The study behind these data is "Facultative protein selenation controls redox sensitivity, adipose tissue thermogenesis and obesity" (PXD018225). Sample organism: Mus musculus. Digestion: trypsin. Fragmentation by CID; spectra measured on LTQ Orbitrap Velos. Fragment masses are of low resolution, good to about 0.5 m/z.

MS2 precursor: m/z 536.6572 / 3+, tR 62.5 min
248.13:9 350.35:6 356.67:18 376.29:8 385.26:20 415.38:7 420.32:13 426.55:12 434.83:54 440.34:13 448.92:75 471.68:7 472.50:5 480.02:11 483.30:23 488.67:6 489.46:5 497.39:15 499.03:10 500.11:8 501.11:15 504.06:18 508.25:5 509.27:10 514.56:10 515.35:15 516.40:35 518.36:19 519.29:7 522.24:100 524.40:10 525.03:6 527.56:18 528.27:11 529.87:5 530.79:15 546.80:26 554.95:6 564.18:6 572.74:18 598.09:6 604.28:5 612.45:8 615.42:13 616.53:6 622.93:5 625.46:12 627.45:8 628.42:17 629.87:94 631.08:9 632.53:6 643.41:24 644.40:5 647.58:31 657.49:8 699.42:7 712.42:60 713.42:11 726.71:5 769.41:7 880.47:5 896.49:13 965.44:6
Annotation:
ion	m/z
y3 +PIR	385.26
y4 +M	516.40
y6 +PV	712.42
y6^2+	356.67
y7 +G	769.41
y9 +LT(-18.01)	965.44
y9^2+	483.30
y11^2+ +TQ	598.09
b3 +(+229.16)-LAT	515.35
b4 +Q	643.41
b6^2+ +LT(-18.01)	420.32
b7 +G	896.49
b7^2+	448.92
b9^2+ +PV	546.80
b10^2+ +M	612.45
b8^2+ or b3-H2O	497.39
y5 or a4	615.42
precursor-H2O^3+	530.79
b4 isotope	644.40
y6 isotope	713.42
Call: (+229.16)-LATQLT(-18.01)GPVMPIR
Probability: 0.85
Alternative assignments: something else (confidence 0.15)
Theoretical neutral mass: 1606.9432 Da
Mass error: +4.1 ppm
Protein: Large ribosomal subunit protein eL13 (Rpl13, P47963)
Residues the ladder does not order: L1-A2, L5-T6, P8-V9, P11-R13